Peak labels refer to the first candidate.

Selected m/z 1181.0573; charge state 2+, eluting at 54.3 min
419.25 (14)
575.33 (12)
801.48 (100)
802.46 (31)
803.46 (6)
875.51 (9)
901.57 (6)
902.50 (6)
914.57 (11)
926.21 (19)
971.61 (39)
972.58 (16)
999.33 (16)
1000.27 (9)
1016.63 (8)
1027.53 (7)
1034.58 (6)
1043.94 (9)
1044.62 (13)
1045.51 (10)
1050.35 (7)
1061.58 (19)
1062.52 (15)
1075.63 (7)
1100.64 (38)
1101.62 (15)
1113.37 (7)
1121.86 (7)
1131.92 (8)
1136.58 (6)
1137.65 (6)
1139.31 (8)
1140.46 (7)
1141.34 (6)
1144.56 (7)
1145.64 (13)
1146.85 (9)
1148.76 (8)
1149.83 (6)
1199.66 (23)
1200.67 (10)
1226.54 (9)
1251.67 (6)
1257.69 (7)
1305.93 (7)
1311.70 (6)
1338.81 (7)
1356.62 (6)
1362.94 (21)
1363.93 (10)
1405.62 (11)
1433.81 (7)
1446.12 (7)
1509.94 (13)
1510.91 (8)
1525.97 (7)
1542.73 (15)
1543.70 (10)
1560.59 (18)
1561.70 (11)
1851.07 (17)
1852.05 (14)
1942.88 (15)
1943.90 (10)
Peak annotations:
  419.25 y3 +PFR
  575.33 y5 +GV
  801.48 y7 +PE
  914.57 y8 +L
  971.61 y9 +G
  1100.64 y10 +E
  1199.66 y11 +V
  1362.94 y12 +Y
  1509.94 y13 +F
  1851.07 y16 +PED
  926.21 y16²⁺
  999.33 b8
  1560.59 b13
  1942.88 b17
  1144.56 b9-H2O
  1542.73 b13-H2O
  802.46 y7 iso1
  972.58 y9 iso1
  1000.27 b8 iso1
  1101.62 y10 iso1
  1200.67 y11 iso1
  1363.93 y12 iso1
  1510.91 y13 iso1
  1543.70 b13-H2O iso1
  1561.70 b13 iso1
  1852.05 y16 iso1
  1943.90 b17 iso1
Suggested sequence: FESFPEDFYVEGLPEGVPFR
Certainty: 0.99
Could also be: none
Mods: none | Molecular formula: C113H153N23O33 | Calculated mass: 2360.1001 Da | Precursor mass error: -0.0 ppm | Source protein: General transcription factor II-I (GTF2I, P78347) | Protein's organism: Homo sapiens | Termini: one end was not made by the enzyme

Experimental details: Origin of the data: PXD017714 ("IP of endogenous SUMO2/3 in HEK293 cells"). Sample organism: Homo sapiens. Sample details: strain: HEK293 Flp-In T-REx; material: cells; genotype: tetracycline-inducible BirA*-glucocorticoid receptor (wild type GR); treatment: vehicle (ethanol); time: 2 h; temperature: 37 °C (no heat shock); extract: SUMO2/3 immunoprecipitation. Cleavage enzyme: trypsin. The fragmentation method was CID, and the measurements were made on LTQ Orbitrap Elite. Fragments were measured at unit resolution, so match them within 0.5 m/z.